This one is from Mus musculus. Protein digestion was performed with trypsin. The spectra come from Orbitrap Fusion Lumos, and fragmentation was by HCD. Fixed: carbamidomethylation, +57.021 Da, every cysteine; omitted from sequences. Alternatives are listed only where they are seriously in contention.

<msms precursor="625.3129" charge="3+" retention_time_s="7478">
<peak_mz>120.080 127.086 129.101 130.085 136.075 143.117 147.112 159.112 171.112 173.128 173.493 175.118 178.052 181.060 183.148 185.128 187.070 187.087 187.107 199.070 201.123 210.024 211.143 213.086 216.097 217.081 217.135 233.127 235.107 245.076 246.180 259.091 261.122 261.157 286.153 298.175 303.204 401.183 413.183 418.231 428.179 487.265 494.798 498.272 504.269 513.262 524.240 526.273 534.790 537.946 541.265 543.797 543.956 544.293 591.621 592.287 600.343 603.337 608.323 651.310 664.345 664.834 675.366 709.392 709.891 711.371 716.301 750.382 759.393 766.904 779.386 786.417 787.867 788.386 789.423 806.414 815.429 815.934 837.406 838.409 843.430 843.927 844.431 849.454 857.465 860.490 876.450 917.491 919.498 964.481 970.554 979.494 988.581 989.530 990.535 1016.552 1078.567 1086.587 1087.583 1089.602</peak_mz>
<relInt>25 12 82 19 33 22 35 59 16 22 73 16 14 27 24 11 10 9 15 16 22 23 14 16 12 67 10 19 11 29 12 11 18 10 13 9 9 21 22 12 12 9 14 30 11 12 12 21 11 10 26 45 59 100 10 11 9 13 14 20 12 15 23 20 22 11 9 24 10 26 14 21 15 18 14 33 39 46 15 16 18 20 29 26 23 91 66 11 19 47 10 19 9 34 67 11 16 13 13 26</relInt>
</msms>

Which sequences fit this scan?
DEPDTNLVALMKEDGVK (99%)

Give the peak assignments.
y1 +K 147.112
y2 +V 246.180
y3 +G 303.204
y4 +D 418.231
y6 +KE 675.366
y7 +M 806.414
y8 +L 919.498
y9 +A 990.535
y10 +V 1089.602
y13 2+ +TNL 709.392
y14 2+ +D 766.904
y15 2+ +P 815.429
y15 3+ 543.956
b2 +DE 245.076
y1-H2O 129.101
y1-NH3 130.085
y7-H2O 788.386
a2 217.081
y15 3+ 13C 544.293
y13 2+ 13C 709.891
y15 2+ 13C 815.934